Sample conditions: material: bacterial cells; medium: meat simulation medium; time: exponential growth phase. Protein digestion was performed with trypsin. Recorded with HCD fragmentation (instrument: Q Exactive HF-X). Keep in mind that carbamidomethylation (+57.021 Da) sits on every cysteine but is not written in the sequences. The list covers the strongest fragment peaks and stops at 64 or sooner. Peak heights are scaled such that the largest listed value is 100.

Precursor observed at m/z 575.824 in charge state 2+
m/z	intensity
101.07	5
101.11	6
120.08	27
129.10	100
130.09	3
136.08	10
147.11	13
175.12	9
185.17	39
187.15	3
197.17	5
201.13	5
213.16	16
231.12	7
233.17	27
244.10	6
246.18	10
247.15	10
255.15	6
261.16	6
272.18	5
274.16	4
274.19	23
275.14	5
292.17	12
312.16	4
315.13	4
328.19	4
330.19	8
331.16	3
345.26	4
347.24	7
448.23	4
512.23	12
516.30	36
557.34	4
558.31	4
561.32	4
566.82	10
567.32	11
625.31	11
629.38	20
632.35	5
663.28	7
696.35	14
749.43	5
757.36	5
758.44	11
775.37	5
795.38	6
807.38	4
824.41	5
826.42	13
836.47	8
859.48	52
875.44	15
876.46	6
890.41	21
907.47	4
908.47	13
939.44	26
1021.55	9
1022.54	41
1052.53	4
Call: KYTELPFPR
Conf.: near certain, 99%
Modifications: none
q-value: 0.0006
Precursor neutral mass: 1149.633 Da
Residues whose order the peaks leave open: P6-F7
What each peak is:
175.12: y1
272.18: y2
516.30: y4
629.38: y5
758.44: y6
859.48: y7
1022.54: y8
292.17: b2
255.15: y2-17
274.16: b2-18
275.14: b2-17
101.11: a1
566.82: p-18^2
567.32: p-17^2
120.08: imm. F
136.08: imm. Y
Likely co-fragmented peptide: VLDQALSM(+15.99)MK [z=2] - y1 147.11, b2 213.16, b3 328.19, y4 512.23, y5 625.31, y6 696.35, y7 824.41, y8 939.44, y9 1052.53